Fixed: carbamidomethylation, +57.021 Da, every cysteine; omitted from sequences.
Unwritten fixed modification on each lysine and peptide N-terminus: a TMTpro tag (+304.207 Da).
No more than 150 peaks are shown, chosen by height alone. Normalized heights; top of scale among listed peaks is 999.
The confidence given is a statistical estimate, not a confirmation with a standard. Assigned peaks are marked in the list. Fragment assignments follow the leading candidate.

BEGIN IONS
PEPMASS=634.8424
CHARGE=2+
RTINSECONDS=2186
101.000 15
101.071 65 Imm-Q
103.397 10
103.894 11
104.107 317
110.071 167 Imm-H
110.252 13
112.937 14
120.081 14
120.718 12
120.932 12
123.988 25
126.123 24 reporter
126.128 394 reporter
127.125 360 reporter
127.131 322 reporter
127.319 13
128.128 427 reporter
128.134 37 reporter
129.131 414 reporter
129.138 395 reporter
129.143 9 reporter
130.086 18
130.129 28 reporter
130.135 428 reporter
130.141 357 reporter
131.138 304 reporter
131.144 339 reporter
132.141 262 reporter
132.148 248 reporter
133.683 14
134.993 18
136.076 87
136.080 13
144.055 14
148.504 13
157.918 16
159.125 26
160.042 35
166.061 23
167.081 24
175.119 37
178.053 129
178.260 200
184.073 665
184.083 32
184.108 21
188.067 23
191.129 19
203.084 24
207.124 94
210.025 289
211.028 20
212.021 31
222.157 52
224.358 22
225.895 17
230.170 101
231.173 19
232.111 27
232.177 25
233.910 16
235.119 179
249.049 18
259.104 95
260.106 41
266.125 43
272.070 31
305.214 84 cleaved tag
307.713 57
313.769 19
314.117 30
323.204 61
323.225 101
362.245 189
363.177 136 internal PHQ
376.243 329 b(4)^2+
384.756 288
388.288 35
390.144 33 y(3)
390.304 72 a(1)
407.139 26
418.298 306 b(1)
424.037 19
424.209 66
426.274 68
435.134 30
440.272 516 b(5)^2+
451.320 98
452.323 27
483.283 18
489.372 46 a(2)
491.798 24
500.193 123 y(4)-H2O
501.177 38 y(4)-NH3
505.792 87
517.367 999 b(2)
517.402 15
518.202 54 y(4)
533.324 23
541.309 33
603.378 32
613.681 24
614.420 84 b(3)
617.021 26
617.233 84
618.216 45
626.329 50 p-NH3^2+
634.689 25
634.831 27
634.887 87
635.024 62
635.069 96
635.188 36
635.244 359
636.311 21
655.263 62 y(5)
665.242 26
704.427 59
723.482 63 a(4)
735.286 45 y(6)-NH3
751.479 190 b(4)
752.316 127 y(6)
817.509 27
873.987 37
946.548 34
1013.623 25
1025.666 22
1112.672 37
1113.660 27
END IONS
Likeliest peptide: LVPHQM[+15.9949]AH[+15.9949]
Probability: 0.40
Neutral mass: 1267.670 Da

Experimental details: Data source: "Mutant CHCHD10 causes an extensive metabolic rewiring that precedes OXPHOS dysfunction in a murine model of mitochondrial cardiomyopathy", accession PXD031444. Origin (species): Mus musculus. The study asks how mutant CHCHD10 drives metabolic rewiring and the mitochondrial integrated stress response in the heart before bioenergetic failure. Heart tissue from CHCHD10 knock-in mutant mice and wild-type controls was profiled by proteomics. Sample details: material: heart. Protein digestion was performed with trypsin. Spectra were recorded on Orbitrap Fusion Lumos using HCD fragmentation.